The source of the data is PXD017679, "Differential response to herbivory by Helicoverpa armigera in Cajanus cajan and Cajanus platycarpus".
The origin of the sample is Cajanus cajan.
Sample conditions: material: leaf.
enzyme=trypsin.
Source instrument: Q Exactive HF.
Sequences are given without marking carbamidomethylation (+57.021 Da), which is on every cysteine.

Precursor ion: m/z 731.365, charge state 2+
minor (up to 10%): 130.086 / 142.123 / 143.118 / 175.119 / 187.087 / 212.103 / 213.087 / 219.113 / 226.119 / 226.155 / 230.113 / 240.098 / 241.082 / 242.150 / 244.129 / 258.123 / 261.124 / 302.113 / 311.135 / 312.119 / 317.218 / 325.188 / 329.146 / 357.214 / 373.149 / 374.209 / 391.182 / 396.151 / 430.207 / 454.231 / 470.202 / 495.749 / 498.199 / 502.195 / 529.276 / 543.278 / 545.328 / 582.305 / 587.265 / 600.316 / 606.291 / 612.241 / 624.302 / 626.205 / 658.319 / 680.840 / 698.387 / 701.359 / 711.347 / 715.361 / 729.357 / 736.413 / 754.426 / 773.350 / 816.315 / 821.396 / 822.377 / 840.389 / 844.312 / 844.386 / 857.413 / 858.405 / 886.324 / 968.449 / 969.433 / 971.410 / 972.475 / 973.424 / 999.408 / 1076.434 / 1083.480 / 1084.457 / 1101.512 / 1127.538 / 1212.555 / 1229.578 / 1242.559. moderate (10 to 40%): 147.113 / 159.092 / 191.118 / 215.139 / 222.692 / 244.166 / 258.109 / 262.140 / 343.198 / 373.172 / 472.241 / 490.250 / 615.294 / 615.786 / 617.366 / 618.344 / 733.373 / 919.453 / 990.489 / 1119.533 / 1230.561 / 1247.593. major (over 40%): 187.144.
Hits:
  TIQEAWDKVEDK (near certain)
Modifications: none
Matched intensity: 73%
Cleavages seen: 11 of 11
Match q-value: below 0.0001
Source protein: Cyanobacterial aminoacyl-tRNA synthetase CAAD domain-containing protein (KK1_011292, A0A151TY83)
Protein's organism: Cajanus cajan
Precursor neutral mass: 1460.715 Da
Residues the ladder does not order: none
Labelled peaks: 187.144 a2 | 990.489 y8 | 919.453 y7 | 1230.561 y10-NH3 | 618.344 y5 | 733.373 y6 | 1119.533 y9 | 615.786 y10-NH3 2+ | 615.294 y10-H2O 2+ | 262.140 y2 | 258.109 internal-QE | 1247.593 y10 | 147.113 y1 | 472.241 b4 | 215.139 b2 | 490.250 y4 | 373.172 y3-H2O | 343.198 b3 | 159.092 Imm-W | 1229.578 y10-H2O | 329.146 internal-QEA | 729.357 b6 | 391.182 y3 | 244.129 y2-H2O | 130.086 y1-NH3 | 1101.512 y9-H2O | 230.113 internal-QE-CO | 529.276 internal-WDKV | 711.347 b6-H2O | 495.749 y8 2+ | 430.207 internal-WDK | 658.319 b11 2+ | 972.475 b8 | 240.098 internal-QE-H2O | 454.231 b4-H2O | 844.386 b7 | 325.188 b3-H2O | 302.113 internal-WD | 543.278 b5 | 311.135 internal-QEA-H2O | 502.195 internal-EAWD | 258.123 internal-AW | 373.149 internal-AWD | 242.150 internal-IQ | 701.359 a6 | 715.361 y6-H2O | 624.302 y10 2+ | 680.840 y11 2+ | 357.214 internal-KVE